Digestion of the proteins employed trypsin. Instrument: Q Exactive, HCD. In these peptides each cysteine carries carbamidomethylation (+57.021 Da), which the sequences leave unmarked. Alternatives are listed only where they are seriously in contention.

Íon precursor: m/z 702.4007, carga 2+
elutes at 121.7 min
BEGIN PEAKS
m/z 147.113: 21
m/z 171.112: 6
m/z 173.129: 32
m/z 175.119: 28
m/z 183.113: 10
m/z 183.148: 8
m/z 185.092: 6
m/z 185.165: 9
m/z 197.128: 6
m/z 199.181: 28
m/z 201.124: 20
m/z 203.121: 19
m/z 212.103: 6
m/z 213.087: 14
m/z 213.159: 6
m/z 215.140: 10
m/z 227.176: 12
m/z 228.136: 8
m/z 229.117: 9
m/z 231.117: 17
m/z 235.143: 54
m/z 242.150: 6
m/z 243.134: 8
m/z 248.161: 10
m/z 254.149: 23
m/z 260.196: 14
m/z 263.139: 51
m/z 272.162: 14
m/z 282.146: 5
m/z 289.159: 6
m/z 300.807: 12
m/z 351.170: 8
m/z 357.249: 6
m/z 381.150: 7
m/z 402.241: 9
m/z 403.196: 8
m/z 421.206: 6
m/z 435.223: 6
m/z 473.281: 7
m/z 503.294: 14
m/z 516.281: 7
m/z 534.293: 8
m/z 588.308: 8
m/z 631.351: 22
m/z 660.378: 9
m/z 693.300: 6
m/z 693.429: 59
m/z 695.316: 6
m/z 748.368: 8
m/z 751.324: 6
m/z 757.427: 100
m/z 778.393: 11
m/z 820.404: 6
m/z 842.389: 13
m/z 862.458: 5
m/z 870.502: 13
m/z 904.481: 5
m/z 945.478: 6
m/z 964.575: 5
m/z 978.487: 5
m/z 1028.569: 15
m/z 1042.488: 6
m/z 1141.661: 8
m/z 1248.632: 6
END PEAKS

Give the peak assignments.
147.113 (y1) | 235.143 (a2) | 254.149 (ISA-H2O internal) | 263.139 (b2) | 272.162 (ISA internal) | 351.170 (y3) | 516.281 (b5-H2O) | 534.293 (b5) | 660.378 (y6) | 693.429 (y7-CH4SO) | 757.427 (y7) | 870.502 (y8) | 1028.569 (y10) | 1141.661 (y11)

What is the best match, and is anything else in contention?
  YVISAIPPVLGM[Oxidation]K (prob. 99%)

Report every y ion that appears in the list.
y1, y3, y6, y7, y8, y10 and y11.